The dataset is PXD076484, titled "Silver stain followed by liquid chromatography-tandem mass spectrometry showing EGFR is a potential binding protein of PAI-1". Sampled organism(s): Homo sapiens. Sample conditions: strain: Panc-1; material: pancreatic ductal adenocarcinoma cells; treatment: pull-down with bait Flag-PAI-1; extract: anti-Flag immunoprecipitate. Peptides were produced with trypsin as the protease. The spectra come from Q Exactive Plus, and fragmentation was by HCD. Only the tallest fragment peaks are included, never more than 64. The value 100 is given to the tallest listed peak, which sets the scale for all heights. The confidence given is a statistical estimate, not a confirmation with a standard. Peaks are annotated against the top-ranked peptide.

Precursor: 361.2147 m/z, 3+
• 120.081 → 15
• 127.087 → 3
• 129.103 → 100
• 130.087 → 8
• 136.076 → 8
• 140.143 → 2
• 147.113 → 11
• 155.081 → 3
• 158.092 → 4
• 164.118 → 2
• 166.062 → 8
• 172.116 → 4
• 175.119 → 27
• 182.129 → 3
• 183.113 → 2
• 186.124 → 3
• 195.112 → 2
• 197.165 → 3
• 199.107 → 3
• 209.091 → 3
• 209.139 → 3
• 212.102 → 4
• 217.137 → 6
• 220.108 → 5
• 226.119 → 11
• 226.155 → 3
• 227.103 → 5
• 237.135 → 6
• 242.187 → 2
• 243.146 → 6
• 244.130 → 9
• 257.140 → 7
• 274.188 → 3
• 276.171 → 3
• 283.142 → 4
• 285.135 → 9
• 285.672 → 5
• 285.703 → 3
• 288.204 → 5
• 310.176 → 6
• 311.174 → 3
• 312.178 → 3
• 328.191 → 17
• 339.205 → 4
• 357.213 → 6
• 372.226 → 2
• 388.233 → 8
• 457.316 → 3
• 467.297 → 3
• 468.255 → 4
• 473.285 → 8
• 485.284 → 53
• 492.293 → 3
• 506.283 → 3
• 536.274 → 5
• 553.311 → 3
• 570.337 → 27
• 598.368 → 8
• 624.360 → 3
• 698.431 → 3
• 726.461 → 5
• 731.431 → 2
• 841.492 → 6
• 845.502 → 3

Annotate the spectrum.
120.081,F immonium
158.092,y(1)-NH3
175.119,y(1)
209.139,a(2)
237.135,b(2)
283.142,int PGQ
285.672,y(5)++
288.204,y(2)
328.191,y(8)+++
473.285,y(4)
553.311,y(5)-NH3
570.337,y(5)
698.431,y(6)
845.502,y(7)

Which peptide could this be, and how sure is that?
1. VHFKPGQIR - 99%